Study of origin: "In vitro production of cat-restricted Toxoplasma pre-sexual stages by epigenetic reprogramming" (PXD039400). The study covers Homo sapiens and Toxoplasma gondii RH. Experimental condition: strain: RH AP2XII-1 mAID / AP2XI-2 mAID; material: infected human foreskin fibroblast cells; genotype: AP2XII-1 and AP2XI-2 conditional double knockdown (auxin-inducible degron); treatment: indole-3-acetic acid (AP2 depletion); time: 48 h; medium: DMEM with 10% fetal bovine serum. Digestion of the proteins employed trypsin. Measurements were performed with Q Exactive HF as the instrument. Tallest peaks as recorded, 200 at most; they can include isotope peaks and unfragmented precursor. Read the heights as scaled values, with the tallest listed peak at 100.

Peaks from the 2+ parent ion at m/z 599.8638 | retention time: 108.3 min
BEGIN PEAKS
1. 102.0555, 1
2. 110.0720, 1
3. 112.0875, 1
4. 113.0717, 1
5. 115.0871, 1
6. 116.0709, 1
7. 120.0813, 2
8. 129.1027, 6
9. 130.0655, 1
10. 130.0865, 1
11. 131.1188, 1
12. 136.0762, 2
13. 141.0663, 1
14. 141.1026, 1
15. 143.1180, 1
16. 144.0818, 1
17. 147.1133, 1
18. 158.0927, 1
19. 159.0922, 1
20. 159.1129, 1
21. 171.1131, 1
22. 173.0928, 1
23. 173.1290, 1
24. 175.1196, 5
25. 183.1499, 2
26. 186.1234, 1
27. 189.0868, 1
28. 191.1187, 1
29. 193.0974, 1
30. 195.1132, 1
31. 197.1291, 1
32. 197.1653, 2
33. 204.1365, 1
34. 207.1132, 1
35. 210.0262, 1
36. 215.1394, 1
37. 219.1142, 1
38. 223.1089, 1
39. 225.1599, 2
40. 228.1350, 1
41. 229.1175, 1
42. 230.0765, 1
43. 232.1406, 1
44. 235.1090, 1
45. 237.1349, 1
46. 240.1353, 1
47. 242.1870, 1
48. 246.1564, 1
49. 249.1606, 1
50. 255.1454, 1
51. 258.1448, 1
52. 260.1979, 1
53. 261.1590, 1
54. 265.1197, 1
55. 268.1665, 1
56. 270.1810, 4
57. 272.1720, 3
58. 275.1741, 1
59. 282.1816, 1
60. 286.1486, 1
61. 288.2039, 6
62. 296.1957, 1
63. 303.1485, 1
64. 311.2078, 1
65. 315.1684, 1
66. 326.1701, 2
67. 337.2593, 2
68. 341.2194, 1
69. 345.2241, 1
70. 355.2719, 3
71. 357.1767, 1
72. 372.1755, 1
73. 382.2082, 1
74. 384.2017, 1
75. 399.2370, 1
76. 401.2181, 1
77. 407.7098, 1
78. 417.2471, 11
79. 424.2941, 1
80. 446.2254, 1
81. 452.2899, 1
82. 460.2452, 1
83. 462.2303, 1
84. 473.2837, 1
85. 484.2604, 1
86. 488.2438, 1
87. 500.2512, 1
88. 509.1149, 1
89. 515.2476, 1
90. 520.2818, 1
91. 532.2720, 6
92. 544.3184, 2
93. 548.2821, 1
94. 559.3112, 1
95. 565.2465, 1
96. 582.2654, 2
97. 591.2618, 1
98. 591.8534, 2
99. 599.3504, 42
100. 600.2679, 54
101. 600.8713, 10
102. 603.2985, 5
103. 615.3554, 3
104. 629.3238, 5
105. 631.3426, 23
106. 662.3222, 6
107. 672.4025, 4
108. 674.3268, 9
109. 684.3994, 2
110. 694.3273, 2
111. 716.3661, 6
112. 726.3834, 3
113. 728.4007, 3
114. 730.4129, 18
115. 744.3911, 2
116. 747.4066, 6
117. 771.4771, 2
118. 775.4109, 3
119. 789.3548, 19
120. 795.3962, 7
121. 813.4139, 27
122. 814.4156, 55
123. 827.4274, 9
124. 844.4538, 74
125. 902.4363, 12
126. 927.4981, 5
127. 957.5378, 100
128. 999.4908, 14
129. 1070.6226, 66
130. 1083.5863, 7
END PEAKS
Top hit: KLINVVDELR
Estimated confidence: firm
Molecular formula: C53H95N15O16
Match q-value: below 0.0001
Protein match: Dynamin-like protein, putative (BN1205_058930, B9Q341)
Taxon: Toxoplasma gondii
Residues the ladder does not order: none
Fragment ions:
102.0555	imm(E)
112.0875	imm(R-NH3)
158.0927	y1-NH3
175.1196	y1
225.1599	b2-NH3
228.1350	int(IN)
242.1870	b2
288.2039	y2
337.2593	b3-H2O
341.2194	int(LIN)
355.2719	b3
399.2370	y3-H2O
417.2471	y3
452.2899	b4-NH3
515.2476	y4-NH3
532.2720	y4
631.3426	y5
730.4129	y6
827.4274	y7-NH3
844.4538	y7
957.5378	y8
1070.6226	y9